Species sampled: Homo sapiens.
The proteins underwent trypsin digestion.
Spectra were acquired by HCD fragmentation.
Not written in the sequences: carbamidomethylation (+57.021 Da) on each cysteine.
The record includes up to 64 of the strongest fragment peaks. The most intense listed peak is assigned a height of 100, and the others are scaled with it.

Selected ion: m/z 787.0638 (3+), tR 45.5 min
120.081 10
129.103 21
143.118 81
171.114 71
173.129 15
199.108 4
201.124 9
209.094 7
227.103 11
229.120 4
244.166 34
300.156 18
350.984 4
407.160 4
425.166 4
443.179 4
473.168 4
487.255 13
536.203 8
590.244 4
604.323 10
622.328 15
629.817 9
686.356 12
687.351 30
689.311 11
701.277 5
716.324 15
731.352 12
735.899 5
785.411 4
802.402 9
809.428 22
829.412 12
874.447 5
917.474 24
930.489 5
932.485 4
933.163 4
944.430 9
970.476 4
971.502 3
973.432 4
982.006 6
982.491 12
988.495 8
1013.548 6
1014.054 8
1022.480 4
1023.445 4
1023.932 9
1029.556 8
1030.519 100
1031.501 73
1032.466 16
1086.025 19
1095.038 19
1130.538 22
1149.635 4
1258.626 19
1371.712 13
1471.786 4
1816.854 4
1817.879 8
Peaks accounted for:
y2 +PK 244.166
y4 +NE 487.255
y6 +ND 716.324
y7 +I 829.412
y8 +D 944.430
y10 +VS 1130.538
y11 +K 1258.626
y11^2+ 629.817
y12 +I 1371.712
y12^2+ 686.356
y13^2+ +V 735.899
y14^2+ +F 809.428
y16^2+ +SE 917.474
y17^2+ +E 982.006
y18^2+ +P 1030.519
y18^3+ 687.351
y19^2+ +E 1095.038
b2 +AV 171.114
b3 +E 300.156
y1-H2O 129.103
y19-H2O^2+ 1086.025
a2 143.118
int. EP-CO 199.108
int. VE-CO 201.124
int. EP-H2O 209.094
int. EP 227.103
int. VE 229.120
int. EPES 443.179
int. NDNE 473.168
int. PESEF 590.244
immonium F 120.081
ID: AVEPESEFVIKVSDINDNEPK
P(correct): 99%
Mods: none | Elemental formula: C103H163N25O38 | Theoretical neutral mass: 2358.1591 Da | Mass error: +4.4 ppm | Bonds covered: 14 of 20 | Neutral mass: 2358.170 Da | Residues the ladder does not order: A1-V2, S6-E7, V12-S13, N16-D17, N18-E19, P20-K21